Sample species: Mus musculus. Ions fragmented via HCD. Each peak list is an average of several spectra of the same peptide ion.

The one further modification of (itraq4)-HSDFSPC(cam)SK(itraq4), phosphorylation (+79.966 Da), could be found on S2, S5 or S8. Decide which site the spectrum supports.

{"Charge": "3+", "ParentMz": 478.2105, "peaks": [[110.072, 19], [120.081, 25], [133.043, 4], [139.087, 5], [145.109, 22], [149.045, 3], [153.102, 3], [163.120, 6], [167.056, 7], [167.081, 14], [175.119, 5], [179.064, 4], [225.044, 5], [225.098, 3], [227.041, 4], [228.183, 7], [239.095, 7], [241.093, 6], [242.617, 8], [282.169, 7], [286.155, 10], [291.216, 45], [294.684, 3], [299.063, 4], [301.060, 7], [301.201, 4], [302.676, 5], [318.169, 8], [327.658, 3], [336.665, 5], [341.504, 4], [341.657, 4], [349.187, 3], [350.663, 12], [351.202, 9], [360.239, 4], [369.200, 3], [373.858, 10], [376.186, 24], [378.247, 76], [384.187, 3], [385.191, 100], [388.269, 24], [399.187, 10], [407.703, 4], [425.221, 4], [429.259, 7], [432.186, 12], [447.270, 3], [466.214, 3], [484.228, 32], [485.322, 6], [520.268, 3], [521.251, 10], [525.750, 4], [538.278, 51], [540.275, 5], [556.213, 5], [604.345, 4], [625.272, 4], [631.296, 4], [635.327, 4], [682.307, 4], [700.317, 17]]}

S5 accounts for b3++ at 242.617, b2 at 369.200 and b4 at 631.296, which S2 cannot do. The observation of y4++ at 318.169, y2 at 378.247 and y3 at 538.278 is consistent with S5 and inconsistent with S8. The modified site is S5, giving (itraq4)-HSDFS(ph)PC(cam)SK(itraq4).

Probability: 99%
Peak labels: 110.072 -> imm. H | 120.081 -> imm. F | 133.043 -> imm. C(cam) | 145.109 -> whole tag | 242.617 -> b3++ | 282.169 -> b1 | 291.216 -> y1 | 318.169 -> y4++ | 350.663 -> b5-H3PO4++ | 360.239 -> y2-H2O | 369.200 -> b2 | 378.247 -> y2 | 399.187 -> b6-H3PO4++ | 466.214 -> b3-H2O | 484.228 -> b3 | 520.268 -> y3-H2O | 521.251 -> y3-NH3 | 538.278 -> y3 | 631.296 -> b4 | 635.327 -> y4 | 700.317 -> b5-H3PO4